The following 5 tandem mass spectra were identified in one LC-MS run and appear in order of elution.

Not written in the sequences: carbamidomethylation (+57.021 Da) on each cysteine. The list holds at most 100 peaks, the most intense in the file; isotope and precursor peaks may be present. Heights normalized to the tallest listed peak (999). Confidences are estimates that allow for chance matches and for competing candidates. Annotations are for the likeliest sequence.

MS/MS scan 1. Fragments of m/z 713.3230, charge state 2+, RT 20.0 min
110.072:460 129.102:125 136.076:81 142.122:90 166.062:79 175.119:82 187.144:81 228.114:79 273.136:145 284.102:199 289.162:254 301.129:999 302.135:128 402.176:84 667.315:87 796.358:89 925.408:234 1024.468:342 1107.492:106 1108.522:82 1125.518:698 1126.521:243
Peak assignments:
175.12  y1+
667.32  y6+
796.36  y7+
925.41  y8+
1024.47  y9+
1125.52  y10+
301.13  b2+
402.18  b3+
273.14  a2+
110.07  imm H
136.08  imm Y
302.14  b2+ isotope
1126.52  y10+ isotope
Ranked matches:
1) YHTVEEGGNTYR - very high
Elemental formula: C61H88N18O22 | Intensity explained: 77% | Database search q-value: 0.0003 | Organism: Dreissena polymorpha | Measured neutral mass: 1424.631 Da

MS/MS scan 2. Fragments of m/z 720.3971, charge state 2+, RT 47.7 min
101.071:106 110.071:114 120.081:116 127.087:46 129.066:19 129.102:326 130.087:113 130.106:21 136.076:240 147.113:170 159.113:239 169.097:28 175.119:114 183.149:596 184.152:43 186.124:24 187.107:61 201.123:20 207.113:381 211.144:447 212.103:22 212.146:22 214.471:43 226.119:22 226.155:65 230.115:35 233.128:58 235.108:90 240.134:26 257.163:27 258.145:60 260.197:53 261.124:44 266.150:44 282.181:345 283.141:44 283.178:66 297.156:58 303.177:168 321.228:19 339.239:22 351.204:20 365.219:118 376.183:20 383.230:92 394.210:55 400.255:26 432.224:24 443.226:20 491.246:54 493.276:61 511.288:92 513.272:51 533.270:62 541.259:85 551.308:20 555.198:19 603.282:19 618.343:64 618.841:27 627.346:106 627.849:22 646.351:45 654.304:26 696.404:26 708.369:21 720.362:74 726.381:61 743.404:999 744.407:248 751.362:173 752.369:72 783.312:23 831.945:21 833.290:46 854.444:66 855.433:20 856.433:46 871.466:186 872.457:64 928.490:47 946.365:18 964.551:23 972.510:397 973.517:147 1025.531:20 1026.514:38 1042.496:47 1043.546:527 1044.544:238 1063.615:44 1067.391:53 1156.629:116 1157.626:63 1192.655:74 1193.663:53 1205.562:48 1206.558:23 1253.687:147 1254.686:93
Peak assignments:
175.12  y1+
303.18  y2+
432.22  y3+
533.27  y4+
646.35  y5+
743.40  y6+
871.47  y7+
972.51  y8+
1043.55  y9+
1156.63  y10+
1253.69  y11+
627.35  y11++
187.11  b2+
726.38  y6-NH3+
854.44  y7-NH3+
1025.53  y9-H2O+
1026.51  y9-NH3+
513.27  y9-H2O++
618.34  y11-H2O++
169.10  b2-H2O+
266.15  b3-H2O+
159.11  a2+
282.18  PLA internal
383.23  PLAT internal
511.29  PLATQ internal
101.07  imm Q
618.84  y11-H2O++ isotope
627.85  y11++ isotope
744.41  y6+ isotope
973.52  y8+ isotope
1044.54  y9+ isotope
1157.63  y10+ isotope
1254.69  y11+ isotope
Ranked matches:
1) SVPLATQPLTEQR - very high
Elemental formula: C62H106N18O21 | Intensity explained: 50% | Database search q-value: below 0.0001 | Organism: Dreissena polymorpha | Measured neutral mass: 1438.780 Da

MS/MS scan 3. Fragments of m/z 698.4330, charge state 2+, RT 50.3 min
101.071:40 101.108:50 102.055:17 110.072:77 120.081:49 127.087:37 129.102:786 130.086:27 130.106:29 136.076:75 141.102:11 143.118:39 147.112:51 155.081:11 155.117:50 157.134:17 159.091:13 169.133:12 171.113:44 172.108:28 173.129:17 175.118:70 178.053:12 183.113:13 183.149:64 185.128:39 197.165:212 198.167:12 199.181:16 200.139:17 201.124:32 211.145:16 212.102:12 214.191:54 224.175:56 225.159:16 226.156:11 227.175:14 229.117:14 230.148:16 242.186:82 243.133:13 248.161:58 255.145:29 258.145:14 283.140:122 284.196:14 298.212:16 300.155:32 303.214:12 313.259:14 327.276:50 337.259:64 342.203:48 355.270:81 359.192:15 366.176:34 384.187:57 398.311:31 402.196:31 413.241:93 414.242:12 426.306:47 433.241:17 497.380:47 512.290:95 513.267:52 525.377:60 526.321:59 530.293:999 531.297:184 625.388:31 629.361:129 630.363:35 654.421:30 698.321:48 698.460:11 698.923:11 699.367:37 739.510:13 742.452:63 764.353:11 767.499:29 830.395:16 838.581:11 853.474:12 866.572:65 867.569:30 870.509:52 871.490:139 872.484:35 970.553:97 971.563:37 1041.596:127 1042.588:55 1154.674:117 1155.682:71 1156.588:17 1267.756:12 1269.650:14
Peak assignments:
147.11  y1+
248.16  y2+
433.24  y4+
530.29  y5+
629.36  y6+
742.45  y7+
871.49  y8+
970.55  y9+
1041.60  y10+
1154.67  y11+
1267.76  y12+
242.19  b2+
355.27  b3+
426.31  b4+
525.38  b5+
654.42  b6+
767.50  b7+
866.57  b8+
625.39  b12++
129.10  y1-H2O+
130.09  y1-NH3+
230.15  y2-H2O+
359.19  y3-NH3+
512.29  y5-H2O+
513.27  y5-NH3+
853.47  y8-H2O+
224.18  b2-H2O+
225.16  b2-NH3+
337.26  b3-H2O+
101.11  a1+
214.19  a2+
327.28  a3+
398.31  a4+
497.38  a5+
739.51  a7+
838.58  a8+
127.09  PG-CO internal
143.12  AV-CO internal
155.08  PG internal
157.13  IA-CO internal
171.11  AV internal
185.13  IA internal
199.18  II-CO internal
201.12  VE-CO internal
227.18  II internal
229.12  VE internal
243.13  EL internal
283.14  PGQ internal
284.20  IAV internal
298.21  IIA internal
300.16  AVE internal
342.20  VEL internal
384.19  PGQT internal
413.24  IAVE internal
101.07  imm Q
102.06  imm E
130.11  y1-H2O+ isotope
414.24  IAVE internal isotope
531.30  y5+ isotope
630.36  y6+ isotope
867.57  b8+ isotope
971.56  y9+ isotope
1155.68  y11+ isotope
Ranked matches:
1) KIIAVELVPGQTK - very high
Elemental formula: C64H114N16O18 | Intensity explained: 79% | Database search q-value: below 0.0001 | Organism: Dreissena polymorpha | Measured neutral mass: 1394.851 Da

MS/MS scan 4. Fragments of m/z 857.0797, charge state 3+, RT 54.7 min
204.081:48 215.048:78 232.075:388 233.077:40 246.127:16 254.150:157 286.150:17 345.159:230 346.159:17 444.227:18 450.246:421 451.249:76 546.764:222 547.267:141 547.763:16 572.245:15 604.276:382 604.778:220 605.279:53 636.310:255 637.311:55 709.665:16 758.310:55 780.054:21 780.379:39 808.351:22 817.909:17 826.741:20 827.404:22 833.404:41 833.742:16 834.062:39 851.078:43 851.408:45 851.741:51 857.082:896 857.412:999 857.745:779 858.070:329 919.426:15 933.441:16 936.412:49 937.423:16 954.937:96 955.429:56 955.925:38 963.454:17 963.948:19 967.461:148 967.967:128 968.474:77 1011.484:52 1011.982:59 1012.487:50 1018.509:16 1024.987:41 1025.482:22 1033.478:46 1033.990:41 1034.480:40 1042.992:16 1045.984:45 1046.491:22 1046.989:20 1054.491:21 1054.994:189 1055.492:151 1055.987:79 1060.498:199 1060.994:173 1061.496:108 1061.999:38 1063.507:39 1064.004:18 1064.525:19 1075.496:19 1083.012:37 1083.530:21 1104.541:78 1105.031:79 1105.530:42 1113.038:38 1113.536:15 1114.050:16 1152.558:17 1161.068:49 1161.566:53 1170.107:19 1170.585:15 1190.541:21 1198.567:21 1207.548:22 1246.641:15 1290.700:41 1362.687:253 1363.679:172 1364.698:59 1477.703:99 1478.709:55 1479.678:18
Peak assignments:
450.25  y3+
636.31  y5+
808.35  y7+
936.41  y8+
546.76  y9++
1207.55  y10+
604.28  y10++
963.45  y16++
1063.51  y18++
1113.04  y19++
780.05  y20+++
833.40  y21+++
232.08  b2+
345.16  b3+
444.23  b4+
1362.69  b12+
1477.70  b13+
967.46  b17++
1060.50  b19++
286.15  y2-NH3+
1075.50  y9-NH3+
954.94  y16-NH3++
1011.48  y17-NH3++
1054.49  y18-H2O++
1054.99  y18-NH3++
1104.54  y19-NH3++
1161.07  y20-NH3++
204.08  a2+
851.08  prec-H2O+++
857.08  prec+++
233.08  b2+ isotope
346.16  b3+ isotope
451.25  y3+ isotope
547.27  y9++ isotope
604.78  y10++ isotope
605.28  y10++ 2nd isotope
637.31  y5+ isotope
833.74  y21+++ isotope
851.41  prec-H2O+++ isotope
851.74  prec-H2O+++ 2nd isotope
857.41  prec+++ isotope
857.75  prec+++ 2nd isotope
937.42  y8+ isotope
963.95  y16++ isotope
967.97  b17++ isotope
968.47  b17++ 2nd isotope
1011.98  y17-NH3++ isotope
1012.49  y17-NH3++ 2nd isotope
1055.49  y18-NH3++ isotope
1055.99  y18-NH3++ 2nd isotope
1060.99  b19++ isotope
1061.50  b19++ 2nd isotope
1062.00  b19++ 3rd isotope
1064.00  y18++ isotope
1113.54  y19++ isotope
1161.57  y20-NH3++ isotope
1363.68  b12+ isotope
1478.71  b13+ isotope
Ranked matches:
1) ACLVSLGYNIRDDRQGDADFQR - high
Elemental formula: C107H169N35O37S | Intensity explained: 83% | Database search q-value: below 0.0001 | Organism: Dreissena polymorpha | Measured neutral mass: 2568.217 Da

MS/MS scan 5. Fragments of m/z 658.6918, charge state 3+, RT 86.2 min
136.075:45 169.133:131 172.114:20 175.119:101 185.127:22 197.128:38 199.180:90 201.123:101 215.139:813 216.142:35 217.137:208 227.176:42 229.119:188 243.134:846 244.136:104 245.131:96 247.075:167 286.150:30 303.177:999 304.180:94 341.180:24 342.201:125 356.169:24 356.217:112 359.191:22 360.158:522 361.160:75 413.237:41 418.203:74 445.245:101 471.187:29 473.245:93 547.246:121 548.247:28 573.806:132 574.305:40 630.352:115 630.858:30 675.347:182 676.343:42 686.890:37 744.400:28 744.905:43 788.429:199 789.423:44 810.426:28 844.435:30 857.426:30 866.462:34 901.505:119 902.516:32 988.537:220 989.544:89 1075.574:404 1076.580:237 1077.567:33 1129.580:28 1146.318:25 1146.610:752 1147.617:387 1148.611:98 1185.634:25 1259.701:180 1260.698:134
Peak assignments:
175.12  y1+
303.18  y2+
418.20  y3+
547.25  y4+
675.35  y5+
788.43  y6+
901.51  y7+
988.54  y8+
1075.57  y9+
1146.61  y10+
573.81  y10++
1259.70  y11+
630.35  y11++
686.89  y12++
744.40  y13++
866.46  y15++
243.13  b2+
356.22  b3+
286.15  y2-NH3+
1129.58  y10-NH3+
215.14  a2+
185.13  IA internal
199.18  LI-CO internal
201.12  SL internal
217.14  LM-CO internal
227.18  LI internal
229.12  DL internal
245.13  LM internal
247.08  MD internal
342.20  DLI internal
359.19  IASS internal
360.16  LMD internal
413.24  DLIA internal
473.25  LMDL internal
216.14  a2+ isotope
244.14  b2+ isotope
304.18  y2+ isotope
361.16  LMD internal isotope
548.25  y4+ isotope
574.31  y10++ isotope
630.86  y11++ isotope
744.91  y13++ isotope
902.52  y7+ isotope
989.54  y8+ isotope
1076.58  y9+ isotope
1147.62  y10+ isotope
1148.61  y10+ 2nd isotope
1260.70  y11+ isotope
Ranked matches:
1) LELMDLIASSLLKEDQR - very high
Elemental formula: C85H148N22O29S | Intensity explained: 93% | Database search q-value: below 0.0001 | Organism: Dreissena polymorpha | Measured neutral mass: 1973.054 Da

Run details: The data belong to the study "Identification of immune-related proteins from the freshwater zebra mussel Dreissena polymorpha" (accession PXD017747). The sample material stems from Dreissena polymorpha. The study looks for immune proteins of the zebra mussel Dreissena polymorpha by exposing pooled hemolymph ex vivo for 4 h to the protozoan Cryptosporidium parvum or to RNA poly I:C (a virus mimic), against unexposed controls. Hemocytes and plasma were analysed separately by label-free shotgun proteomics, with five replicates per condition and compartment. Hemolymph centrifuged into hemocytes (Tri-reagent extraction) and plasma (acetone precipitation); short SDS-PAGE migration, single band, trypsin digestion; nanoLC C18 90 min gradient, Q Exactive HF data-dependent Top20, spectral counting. Proteins were digested with trypsin. Tandem mass spectra were obtained on Q Exactive HF.